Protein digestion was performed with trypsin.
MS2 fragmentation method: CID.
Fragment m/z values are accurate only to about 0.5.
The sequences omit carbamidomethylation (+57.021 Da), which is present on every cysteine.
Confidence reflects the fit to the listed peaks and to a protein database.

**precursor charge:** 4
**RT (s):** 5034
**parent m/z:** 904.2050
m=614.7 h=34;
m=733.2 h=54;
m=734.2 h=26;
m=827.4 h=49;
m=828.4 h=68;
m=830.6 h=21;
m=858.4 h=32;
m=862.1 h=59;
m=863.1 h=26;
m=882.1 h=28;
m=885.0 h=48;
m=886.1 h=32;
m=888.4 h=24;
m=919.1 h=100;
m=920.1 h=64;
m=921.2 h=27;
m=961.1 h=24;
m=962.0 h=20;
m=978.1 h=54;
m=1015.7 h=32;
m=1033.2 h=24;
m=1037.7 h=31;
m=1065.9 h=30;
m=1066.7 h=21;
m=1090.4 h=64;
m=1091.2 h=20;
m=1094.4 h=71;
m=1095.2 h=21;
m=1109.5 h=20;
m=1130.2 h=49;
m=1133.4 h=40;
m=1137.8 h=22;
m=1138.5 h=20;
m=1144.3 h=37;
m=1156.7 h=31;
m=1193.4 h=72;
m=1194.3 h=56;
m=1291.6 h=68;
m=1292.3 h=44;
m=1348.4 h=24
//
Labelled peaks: y12++ = 614.7, y7 or b6 = 733.2, y16++ or y22+++ = 827.4, y8 = 862.1, y8 iso1 = 863.1, y17++ = 885.0, y9 = 919.1, y9 iso1 = 920.1, y27+++ = 961.1, y18++ = 978.1, b21++ = 1193.4, b23++ = 1291.6, b24++ = 1348.4
Putative IDs: {"LITELYSGEAGSYQFWDPSKLPVLGECNIGAAK": "fairly confident, 90%"}
Modified residues: only the fixed ones; Elemental formula: C164H249N39O51S; Backbone bonds with an ion: 7 of 32; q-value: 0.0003; Measured neutral mass: 3612.791 Da